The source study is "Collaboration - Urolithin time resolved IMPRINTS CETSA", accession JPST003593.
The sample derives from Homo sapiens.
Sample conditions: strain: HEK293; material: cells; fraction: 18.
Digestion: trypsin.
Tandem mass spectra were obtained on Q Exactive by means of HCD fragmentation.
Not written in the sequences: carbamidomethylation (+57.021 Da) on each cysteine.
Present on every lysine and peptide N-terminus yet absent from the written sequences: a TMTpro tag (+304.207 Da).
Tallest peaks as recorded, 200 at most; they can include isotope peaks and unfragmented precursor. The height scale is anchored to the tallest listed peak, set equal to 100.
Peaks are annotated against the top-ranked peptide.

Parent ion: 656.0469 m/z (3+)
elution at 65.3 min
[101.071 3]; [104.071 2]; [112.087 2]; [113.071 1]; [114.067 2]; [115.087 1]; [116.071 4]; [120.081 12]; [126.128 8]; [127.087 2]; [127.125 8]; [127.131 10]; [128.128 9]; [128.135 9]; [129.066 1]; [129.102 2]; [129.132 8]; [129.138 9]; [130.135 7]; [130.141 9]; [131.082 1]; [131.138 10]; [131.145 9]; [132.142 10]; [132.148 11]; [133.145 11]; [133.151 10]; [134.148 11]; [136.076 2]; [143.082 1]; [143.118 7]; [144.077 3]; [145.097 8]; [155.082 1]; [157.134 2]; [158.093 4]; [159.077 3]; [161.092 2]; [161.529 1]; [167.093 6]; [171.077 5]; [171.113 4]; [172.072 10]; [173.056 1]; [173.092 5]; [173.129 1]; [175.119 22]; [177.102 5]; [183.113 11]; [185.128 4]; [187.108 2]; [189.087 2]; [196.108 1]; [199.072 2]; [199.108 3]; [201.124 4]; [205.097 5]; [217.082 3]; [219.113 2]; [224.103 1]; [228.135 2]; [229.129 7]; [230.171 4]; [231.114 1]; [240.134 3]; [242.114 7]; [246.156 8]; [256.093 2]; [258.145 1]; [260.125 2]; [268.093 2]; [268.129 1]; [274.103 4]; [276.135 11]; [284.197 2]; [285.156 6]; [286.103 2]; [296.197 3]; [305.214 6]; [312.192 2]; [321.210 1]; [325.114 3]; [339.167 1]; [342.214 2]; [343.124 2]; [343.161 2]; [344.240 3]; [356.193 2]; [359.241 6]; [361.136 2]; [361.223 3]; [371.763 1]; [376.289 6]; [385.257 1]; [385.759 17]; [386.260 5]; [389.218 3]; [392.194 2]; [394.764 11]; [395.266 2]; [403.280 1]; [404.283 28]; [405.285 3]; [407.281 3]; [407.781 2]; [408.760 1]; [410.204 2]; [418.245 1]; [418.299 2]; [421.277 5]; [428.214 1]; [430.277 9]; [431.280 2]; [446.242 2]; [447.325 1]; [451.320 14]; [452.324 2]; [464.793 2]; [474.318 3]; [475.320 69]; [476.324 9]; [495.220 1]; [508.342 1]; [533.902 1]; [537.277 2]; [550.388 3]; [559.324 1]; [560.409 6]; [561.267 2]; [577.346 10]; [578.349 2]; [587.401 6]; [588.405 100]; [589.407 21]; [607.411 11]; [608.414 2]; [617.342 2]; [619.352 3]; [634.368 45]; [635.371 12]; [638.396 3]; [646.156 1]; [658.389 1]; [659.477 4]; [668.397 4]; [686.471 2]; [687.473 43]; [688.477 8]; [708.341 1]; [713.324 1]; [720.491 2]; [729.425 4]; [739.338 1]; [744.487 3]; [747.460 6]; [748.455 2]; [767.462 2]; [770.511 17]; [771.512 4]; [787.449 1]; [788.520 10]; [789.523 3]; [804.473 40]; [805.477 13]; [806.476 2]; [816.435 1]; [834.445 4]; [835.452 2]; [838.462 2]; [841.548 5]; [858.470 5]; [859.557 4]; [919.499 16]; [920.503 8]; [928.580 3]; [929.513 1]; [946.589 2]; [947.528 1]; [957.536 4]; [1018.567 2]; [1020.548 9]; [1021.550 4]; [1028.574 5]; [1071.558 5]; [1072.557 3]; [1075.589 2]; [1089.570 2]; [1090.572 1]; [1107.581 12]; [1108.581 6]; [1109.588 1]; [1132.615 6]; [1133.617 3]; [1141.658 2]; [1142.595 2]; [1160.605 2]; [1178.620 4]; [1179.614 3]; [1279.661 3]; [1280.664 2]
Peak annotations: y1 = 175.119; y2 = 246.156; y3 = 359.241; y4 = 430.277; y5 = 577.346; y6 = 634.368; y8 = 804.473; y9 = 919.499; y10 = 1020.548; y11 = 1107.581; y12 = 1178.620; y13 = 1279.661; b1 = 404.283; b2 = 475.320; b3 = 588.405; b4 = 687.473; b5 = 788.520; b6 = 859.557; b7 = 946.589; y1-17 = 158.093; y2-17 = 229.129; y3-17 = 342.214; y6-17 = 617.342; y8-17 = 787.449; y11-18 = 1089.570; y12-18 = 1160.605; b5-18 = 770.511; b6-18 = 841.548; b7-18 = 928.580; a1 = 376.289; a2 = 447.325; a3 = 560.409; a4 = 659.477; int. AS-28 = 131.082; int. GI-28 = 143.118; int. TA-28 = 145.097; int. TA-18 = 155.082; int. AL-28 = 157.134; int. AS = 159.077; int. ST-28 = 161.092; int. ST-18 = 171.077; int. GI = 171.113; int. DG = 173.056; int. TA = 173.092; int. VT-28 = 173.129; int. GF-28 = 177.102; int. VT-18 = 183.113; int. AL = 185.128; int. ST = 189.087; int. TD-18 = 199.072; int. VT = 201.124; int. GF = 205.097; int. TD = 217.082; int. FA = 219.113; int. GIG = 228.135; int. TAS-18 = 242.114; int. TDG-18 = 256.093; int. TAS = 260.125; int. TDG = 274.103; int. GFA = 276.135; int. ALV = 284.197; int. DGIG = 343.161; int. STDG = 361.136; int. IGFA = 389.218; R-17 immonium = 112.087; F immonium = 120.081; tag ion = 305.214; reporter ion = 126.128; reporter ion = 127.125; reporter ion = 127.131; reporter ion = 128.128; reporter ion = 128.135; reporter ion = 129.132; reporter ion = 129.138; reporter ion = 130.135; reporter ion = 130.141; reporter ion = 131.138; reporter ion = 131.145; reporter ion = 132.142; reporter ion = 132.148; reporter ion = 133.145; reporter ion = 133.151; reporter ion = 134.148; b1 isotope = 405.285; y4 isotope = 431.280; b2 isotope = 476.324; y5 isotope = 578.349; b3 isotope = 589.407; y6 isotope = 635.371; b4 isotope = 688.477; b5-18 isotope = 771.512; b5 isotope = 789.523; y8 isotope = 805.477; y8 2nd isotope = 806.476; y9 isotope = 920.503; y10 isotope = 1021.550; y11-18 isotope = 1090.572; y11 isotope = 1108.581; y11 2nd isotope = 1109.588; y12 isotope = 1179.614; y13 isotope = 1280.664
Peptide: VALVTASTDGIGFAIAR
Confidence in the match: 99%
Elemental formula: C82[13C]7H149N21[15N]2O26 | Calculated monoisotopic mass: 1965.1220 Da | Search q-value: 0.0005 | Neutral mass: 1965.119 Da | Order taken from the database: G10-I11